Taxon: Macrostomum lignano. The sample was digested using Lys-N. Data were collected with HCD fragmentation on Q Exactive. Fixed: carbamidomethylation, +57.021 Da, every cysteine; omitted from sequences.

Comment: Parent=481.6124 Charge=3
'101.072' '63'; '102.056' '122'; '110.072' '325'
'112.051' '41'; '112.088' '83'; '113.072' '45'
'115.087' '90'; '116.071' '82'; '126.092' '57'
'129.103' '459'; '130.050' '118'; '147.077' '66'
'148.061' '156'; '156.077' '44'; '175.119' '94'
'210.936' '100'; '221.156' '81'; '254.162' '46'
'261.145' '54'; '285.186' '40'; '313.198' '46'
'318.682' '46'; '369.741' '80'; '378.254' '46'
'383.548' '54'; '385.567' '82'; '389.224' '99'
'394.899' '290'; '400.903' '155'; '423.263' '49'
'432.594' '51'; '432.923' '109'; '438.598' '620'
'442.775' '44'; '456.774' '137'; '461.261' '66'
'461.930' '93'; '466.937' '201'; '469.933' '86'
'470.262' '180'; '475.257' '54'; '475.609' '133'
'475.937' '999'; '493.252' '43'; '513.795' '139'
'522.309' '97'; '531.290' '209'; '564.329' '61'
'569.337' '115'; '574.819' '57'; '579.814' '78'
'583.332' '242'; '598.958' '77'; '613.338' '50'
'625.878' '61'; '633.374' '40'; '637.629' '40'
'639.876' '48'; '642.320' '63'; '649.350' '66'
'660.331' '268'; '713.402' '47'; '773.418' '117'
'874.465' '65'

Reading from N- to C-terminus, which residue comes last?
Glutamate [E].

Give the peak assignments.
ion	m/z
y1	148.061
y2	261.145
y4	531.290
y5	660.331
y6	773.418
y7	874.465
y9++	579.814
b3++	221.156
b4++	285.186
b7++	456.774
b8++	513.795
y1-H2O	130.050
y5-H2O	642.320
y8-NH3++	493.252
y10-NH3++	649.350
b9-NH3++	583.332
b10-NH3++	639.876
parent-H2O+++	475.609
parent-NH3+++	475.937
immonium Q	101.072
immonium E	102.056
immonium R-NH3	112.088

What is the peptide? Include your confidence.
* KRRQTLENRLE - 99%

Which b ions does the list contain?
b3, b4, b7 and b8.

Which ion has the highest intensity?
The ion observed at m/z 475.937 is parent-NH3+++. It represents the whole peptide after loss of ammonia.